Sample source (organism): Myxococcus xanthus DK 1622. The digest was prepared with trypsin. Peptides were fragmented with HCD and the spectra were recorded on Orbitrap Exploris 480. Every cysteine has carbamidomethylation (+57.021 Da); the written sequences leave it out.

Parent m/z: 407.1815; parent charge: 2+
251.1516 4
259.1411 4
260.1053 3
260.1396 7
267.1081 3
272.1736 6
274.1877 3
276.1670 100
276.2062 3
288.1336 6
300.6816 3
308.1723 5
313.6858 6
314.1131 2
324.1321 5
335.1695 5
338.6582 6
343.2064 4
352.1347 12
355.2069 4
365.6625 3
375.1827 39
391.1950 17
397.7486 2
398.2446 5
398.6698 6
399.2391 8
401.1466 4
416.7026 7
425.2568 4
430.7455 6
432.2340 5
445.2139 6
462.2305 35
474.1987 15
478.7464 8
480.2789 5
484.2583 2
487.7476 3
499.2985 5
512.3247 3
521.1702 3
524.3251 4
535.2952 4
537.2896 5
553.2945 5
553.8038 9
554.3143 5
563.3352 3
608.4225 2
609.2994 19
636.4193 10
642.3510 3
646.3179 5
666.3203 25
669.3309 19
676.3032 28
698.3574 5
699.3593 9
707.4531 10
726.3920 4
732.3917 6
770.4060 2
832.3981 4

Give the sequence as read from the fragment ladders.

The precursor is at m/z 407.1815, its charge is 2+, and its neutral mass is 812.348 Da.

y series, reading in from the C-terminus, initial value water plus a proton (19.018):
y2 276.1670: +257.1492 = a gap that fits E + K, or R + T (order open)
y3 391.1950: +115.0280 = D
y4 462.2305: +71.0355 = A
y5 609.2994: +147.0689 = F
y6 666.3203: +57.0209 = G
The whole peptide (MH+) lies 147.04 above the last y ion, matching M(+15.99)

From these steps alone: M(ox)GFAD<gap 257.1492>.

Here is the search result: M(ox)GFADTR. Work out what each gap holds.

TR accounts for the 257.1492 gap (calc. 257.149).
Whole peptide: calculated 812.349 Da, measured 812.348.

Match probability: 0.99
Identified fragments: y2+ (276.1670), y3+ (391.1950), y4+ (462.2305), y5+ (609.2994), y6+ (666.3203), b3+ (352.1347), y2-NH3+ (259.1411), b3-CH4SO+ (288.1336), b5-CH4SO+ (474.1987), parent-CH4SO++ (375.1827), parent-NH3++ (398.6698)